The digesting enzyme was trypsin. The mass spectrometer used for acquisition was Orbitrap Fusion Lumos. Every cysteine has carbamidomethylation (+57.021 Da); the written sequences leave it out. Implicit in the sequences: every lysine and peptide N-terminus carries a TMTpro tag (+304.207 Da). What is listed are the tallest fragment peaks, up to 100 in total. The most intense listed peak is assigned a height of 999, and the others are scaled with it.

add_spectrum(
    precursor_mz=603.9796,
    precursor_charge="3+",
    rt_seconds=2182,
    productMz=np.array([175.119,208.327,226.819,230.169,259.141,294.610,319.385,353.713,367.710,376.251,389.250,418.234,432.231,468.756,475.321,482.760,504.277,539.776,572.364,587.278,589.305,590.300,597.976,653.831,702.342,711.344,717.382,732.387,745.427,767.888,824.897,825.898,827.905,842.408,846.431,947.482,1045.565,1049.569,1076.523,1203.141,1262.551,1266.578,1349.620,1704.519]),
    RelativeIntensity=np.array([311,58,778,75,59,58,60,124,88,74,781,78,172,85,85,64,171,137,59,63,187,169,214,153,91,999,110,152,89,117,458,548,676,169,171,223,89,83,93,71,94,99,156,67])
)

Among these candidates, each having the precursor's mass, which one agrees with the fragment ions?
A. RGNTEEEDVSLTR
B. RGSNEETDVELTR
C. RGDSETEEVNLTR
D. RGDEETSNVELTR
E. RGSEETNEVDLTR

The answer is RGSEETNEVDLTR, option E. Matched b and y ions per candidate: 5 for A, 7 for B, 5 for C, 5 for D and 15 for E.

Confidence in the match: 99%
Peak labels: [(175.119, "y1"), (389.250, "y3"), (504.277, "y4"), (732.387, "y6"), (846.431, "y7"), (947.482, "y8"), (1076.523, "y9"), (1349.620, "y12"), (367.710, "b4++"), (432.231, "b5++"), (482.760, "b6++"), (539.776, "b7++"), (653.831, "b9++"), (711.344, "b10++"), (767.888, "b11++"), (259.141, "y2-NH3"), (717.382, "b4-NH3"), (702.342, "b10-H2O++"), (597.976, "parent-H2O+++")]